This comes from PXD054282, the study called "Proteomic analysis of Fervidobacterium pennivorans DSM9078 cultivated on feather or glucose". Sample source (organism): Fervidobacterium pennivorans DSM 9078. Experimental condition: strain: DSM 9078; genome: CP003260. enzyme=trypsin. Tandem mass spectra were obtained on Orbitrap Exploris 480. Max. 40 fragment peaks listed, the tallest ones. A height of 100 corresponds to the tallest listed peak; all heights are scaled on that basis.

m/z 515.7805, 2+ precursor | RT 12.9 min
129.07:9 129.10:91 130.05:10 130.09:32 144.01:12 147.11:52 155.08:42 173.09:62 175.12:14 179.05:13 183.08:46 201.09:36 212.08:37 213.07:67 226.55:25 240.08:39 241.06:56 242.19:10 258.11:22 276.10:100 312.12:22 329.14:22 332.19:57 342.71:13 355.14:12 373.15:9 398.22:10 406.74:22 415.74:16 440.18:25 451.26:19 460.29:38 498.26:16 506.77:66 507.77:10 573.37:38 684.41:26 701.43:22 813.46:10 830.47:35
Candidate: EAEQLKGQK (prob. 0.99)
Mods: none
Formula: C43H75N13O16
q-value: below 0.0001
Organism: Fervidobacterium pennivorans
Precursor neutral mass: 1029.546 Da
Peptide ends: one end was not made by the enzyme
Fragment matches:
147.11 → y1
332.19 → y3
460.29 → y4
573.37 → y5
701.43 → y6
830.47 → y7
415.74 → y7^2+
451.26 → y8^2+
201.09 → b2
129.10 → y1-18
130.09 → y1-17
684.41 → y6-17
342.71 → y6-17^2+
406.74 → y7-18^2+
183.08 → b2-18
312.12 → b3-18
440.18 → b4-18
173.09 → a2
506.77 → prec-18^2+
242.19 → int. LK
258.11 → int. EQ
329.14 → int. AEQ